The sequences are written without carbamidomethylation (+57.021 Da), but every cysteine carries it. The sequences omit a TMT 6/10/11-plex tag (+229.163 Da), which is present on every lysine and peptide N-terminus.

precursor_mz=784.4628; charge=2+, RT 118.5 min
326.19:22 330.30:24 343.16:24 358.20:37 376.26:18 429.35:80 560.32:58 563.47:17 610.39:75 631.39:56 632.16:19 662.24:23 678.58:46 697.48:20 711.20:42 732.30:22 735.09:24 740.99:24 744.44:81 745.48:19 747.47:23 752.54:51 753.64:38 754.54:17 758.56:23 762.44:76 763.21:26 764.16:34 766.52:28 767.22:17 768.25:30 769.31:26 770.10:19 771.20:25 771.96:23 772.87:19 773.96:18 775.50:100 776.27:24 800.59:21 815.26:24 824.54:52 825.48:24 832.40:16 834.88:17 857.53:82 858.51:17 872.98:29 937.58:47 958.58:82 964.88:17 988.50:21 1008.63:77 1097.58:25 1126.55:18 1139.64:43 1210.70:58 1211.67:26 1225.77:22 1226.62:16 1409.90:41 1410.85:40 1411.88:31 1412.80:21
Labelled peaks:
m/z 343.16: y3
m/z 610.39: y6
m/z 824.54: y8
m/z 937.58: y9
m/z 1008.63: y10
m/z 1139.64: y11
m/z 1210.70: y12
m/z 358.20: b1
m/z 429.35: b2
m/z 560.32: b3
m/z 631.39: b4
m/z 744.44: b5
m/z 857.53: b6
m/z 958.58: b7
m/z 1126.55: b9
m/z 1225.77: b10
m/z 326.19: y3-NH3
m/z 330.30: a1
m/z 775.50: p-H2O^2
m/z 745.48: b5 iso1
m/z 825.48: y8 iso1
m/z 858.51: b6 iso1
m/z 1211.67: y12 iso1
m/z 1226.62: b10 iso1
Ranking:
- QAMAILTPAVPAR	99%
PTMs: only the fixed ones | Share of listed intensity explained: 51% | Bond coverage: 9 of 12 | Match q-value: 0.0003 | Organism: Homo sapiens | Neutral mass: 1566.911 Da

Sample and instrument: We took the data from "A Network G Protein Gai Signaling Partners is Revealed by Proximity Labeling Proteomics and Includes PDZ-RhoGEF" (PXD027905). The sample was sourced from Homo sapiens. The enzyme used for digestion was trypsin. Mass spectrometer Orbitrap Fusion, fragmentation CID. Fragment masses are of low resolution, good to about 0.5 m/z.